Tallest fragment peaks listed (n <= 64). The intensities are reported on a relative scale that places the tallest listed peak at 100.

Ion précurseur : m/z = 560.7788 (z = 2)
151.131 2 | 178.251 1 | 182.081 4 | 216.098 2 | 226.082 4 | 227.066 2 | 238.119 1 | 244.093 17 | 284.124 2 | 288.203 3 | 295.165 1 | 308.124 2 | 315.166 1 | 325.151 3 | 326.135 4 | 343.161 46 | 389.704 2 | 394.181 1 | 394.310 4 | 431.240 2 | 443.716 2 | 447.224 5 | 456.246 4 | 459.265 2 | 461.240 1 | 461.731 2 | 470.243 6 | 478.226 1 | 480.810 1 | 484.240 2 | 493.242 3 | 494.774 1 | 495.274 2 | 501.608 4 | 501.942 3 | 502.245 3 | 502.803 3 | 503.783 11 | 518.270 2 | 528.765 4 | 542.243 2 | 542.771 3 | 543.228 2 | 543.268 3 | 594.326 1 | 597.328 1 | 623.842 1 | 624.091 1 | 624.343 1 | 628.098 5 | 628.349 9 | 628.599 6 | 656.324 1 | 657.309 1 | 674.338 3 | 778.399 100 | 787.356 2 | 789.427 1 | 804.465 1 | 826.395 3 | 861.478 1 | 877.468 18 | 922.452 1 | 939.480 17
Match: NEVPEEKLY (confidence 99%)
PTMs: none; Molecular formula: C50H77N11O18; Precursor mass error: -1.6 ppm; Intensity explained: 68%; Cleavages seen: 4 of 8; Residues whose order the peaks leave open: N1-E2, P4-K7
Peaks accounted for: y1+ (182.08), y2+ (295.17), y6+ (778.40), y6++ (389.70), y7+ (877.47), b2+ (244.09), b3+ (343.16), b7+ (826.40), b8+ (939.48), b8++ (470.24), b2-H2O+ (226.08), b2-NH3+ (227.07), b3-H2O+ (325.15), b3-NH3+ (326.14), b8-NH3+ (922.45), b8-H2O++ (461.24), b8-NH3++ (461.73), a2+ (216.10), a3+ (315.17), internal PEEK (484.24), internal PEEKL (597.33)

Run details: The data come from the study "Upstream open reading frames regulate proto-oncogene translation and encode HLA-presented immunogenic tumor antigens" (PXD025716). Source organism: Homo sapiens. Recorded for this sample: material: CD34-enriched hematopoietic progenitor cells from mobilized blood; clinical group: benign (no hematological malignancy); extract: HLA class I peptides (W6/32 immunoaffinity); method: nano-LC-MS/MS, Orbitrap Fusion Lumos, CID, positive. Was there a digestion step? No, the peptides were measured without protease treatment. Fragmented by CID.